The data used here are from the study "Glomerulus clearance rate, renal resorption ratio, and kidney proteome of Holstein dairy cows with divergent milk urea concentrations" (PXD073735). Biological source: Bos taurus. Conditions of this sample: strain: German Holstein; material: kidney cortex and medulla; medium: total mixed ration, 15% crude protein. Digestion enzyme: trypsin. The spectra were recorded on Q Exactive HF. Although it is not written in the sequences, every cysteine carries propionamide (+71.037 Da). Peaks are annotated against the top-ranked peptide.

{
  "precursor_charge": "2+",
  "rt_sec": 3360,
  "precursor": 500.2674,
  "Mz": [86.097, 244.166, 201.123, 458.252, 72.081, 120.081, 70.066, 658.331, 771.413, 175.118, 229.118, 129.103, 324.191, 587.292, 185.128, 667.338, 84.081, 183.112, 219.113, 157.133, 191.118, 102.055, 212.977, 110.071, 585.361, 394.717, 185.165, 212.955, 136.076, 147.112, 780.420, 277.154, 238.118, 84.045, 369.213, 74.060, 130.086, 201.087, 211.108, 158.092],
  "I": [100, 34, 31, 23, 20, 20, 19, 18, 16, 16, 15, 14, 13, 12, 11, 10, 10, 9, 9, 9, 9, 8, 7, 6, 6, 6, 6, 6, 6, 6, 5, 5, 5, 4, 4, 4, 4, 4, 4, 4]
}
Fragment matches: 86.097 Imm-L/I | 201.123 a2+ | 458.252 y3+ | 72.081 Imm-V | 70.066 Imm-P | 658.331 y5+ | 771.413 y6+ | 175.118 y1+ | 229.118 b2+ | 324.191 b3-H2O+ | 587.292 y4+ | 185.128 int. LA | 157.133 int. LA-CO | 102.055 a1+ | 84.045 Imm-E-H2O | 201.087 int. AE | 211.108 b2-H2O+ | 158.092 y1-NH3+
Assignment: EVLAEPWR [99%]
Modified residues: none; Formula: C46H70N12O13; Calculated monoisotopic mass: 998.5185 Da; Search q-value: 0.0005; Taxon: Bos taurus